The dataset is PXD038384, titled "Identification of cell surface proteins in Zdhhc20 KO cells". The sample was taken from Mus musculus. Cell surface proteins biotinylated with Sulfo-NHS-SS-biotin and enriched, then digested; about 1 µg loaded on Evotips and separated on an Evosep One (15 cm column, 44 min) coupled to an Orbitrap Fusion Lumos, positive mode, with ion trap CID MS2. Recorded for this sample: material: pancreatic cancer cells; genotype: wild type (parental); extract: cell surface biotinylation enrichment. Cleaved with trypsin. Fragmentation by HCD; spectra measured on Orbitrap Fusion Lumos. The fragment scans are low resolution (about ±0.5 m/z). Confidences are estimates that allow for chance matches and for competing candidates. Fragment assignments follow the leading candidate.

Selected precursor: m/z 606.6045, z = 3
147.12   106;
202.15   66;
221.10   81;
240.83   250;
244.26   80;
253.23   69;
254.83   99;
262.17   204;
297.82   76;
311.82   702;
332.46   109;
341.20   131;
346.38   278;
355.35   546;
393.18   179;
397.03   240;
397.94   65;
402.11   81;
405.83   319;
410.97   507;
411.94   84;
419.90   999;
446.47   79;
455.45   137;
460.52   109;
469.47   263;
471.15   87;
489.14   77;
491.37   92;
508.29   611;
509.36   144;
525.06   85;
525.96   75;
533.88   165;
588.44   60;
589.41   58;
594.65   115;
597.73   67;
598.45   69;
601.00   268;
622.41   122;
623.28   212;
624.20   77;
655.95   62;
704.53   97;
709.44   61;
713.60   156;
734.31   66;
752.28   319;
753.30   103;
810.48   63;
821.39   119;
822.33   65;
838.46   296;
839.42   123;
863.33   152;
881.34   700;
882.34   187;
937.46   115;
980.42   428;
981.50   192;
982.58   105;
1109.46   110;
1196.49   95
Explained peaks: 147.12 -> y1 +K, 262.17 -> y2 +D, 393.18 -> y3 +M, 623.28 -> y5 +DD, 752.28 -> y6 +E, 881.34 -> y7 +E, 980.42 -> y8 +V, 1109.46 -> y9 +E, 1196.49 -> y10 +S, 622.41 -> b5, 311.82 -> b5(2+), 709.44 -> b6 +S, 355.35 -> b6(2+), 838.46 -> b7 +E, 419.90 -> b7(2+), 937.46 -> b8 +V, 469.47 -> b8(2+), 533.88 -> b9(2+) +E, 598.45 -> b10(2+) +E, 713.60 -> b12(2+) +DD, 244.26 -> y2-18, 734.31 -> y6-18, 863.33 -> y7-18, 253.23 -> b2-17, 821.39 -> b7-17, 410.97 -> b7-18(2+), 704.53 -> b12-18(2+), 810.48 -> a7, 254.83 -> b4(2+) or y4(2+), 508.29 -> b4 or y4, 601.00 -> precursor-18(3+), 624.20 -> y5+i, 753.30 -> y6+i, 822.33 -> b7-17+i, 839.42 -> b7+i, 882.34 -> y7+i, 981.50 -> y8+i
Proposed peptides:
  IRTHNSEVEEDDMDK [0.99]
Modified residues: none; Chemical formula: C72H116N22O31S; Calculated mass: 1816.7898 Da; Bonds covered: 9 of 14; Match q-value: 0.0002; Order not shown by the fragments: I1-N5